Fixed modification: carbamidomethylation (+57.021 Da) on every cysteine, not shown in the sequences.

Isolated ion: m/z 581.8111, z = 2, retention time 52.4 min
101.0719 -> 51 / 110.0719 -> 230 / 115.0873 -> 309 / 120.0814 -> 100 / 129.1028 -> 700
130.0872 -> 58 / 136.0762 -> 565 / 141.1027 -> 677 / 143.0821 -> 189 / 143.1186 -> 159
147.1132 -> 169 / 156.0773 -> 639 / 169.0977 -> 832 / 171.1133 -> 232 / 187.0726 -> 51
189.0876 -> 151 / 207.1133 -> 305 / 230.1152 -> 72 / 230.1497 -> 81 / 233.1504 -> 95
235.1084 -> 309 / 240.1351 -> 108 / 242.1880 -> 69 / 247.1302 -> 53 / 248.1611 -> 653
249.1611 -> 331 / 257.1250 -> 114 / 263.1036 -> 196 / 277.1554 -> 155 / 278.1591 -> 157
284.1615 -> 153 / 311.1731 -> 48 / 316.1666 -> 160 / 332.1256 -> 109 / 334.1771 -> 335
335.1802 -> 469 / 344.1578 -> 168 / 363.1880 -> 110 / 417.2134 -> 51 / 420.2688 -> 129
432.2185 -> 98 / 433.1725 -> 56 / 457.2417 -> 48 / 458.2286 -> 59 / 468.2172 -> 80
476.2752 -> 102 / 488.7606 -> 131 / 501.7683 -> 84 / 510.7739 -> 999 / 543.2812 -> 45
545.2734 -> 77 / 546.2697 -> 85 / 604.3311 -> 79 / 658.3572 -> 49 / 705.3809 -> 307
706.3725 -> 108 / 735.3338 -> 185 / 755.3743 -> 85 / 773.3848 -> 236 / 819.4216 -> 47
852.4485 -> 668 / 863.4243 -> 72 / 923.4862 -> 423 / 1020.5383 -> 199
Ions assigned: y1+ 147.1132; y2+ 248.1611; y3+ 363.1880; y4+ 476.2752; y5+ 604.3311; y6+ 705.3809; y7+ 852.4485; y8+ 923.4862; y9+ 1020.5383; y9++ 510.7739; b2+ 143.0821; b3+ 240.1351; b4+ 311.1731; y1-H2O+ 129.1028; y1-NH3+ 130.0872; y2-H2O+ 230.1497; y9-H2O++ 501.7683; a2+ 115.0873; int(PAF) 316.1666; int(PAFT) 417.2134; int(TQLD) 458.2286; int(PAFTQ) 545.2734; int(PAFTQL) 658.3572; imm. Q 101.0719; imm. F 120.0814
ID: AAPAFTQLDTK (99%)
Modifications: none | Formula: C52H83N13O17 | Error: +4.0 ppm | Intensity explained: 42% | Bond coverage: 9 of 10 | Species: Marchantia polymorpha | Observed mass: 1161.608 Da

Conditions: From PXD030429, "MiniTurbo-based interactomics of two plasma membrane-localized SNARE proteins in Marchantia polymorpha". Origin (species): Marchantia polymorpha. The protease here was trypsin. Setup: Q Exactive, HCD.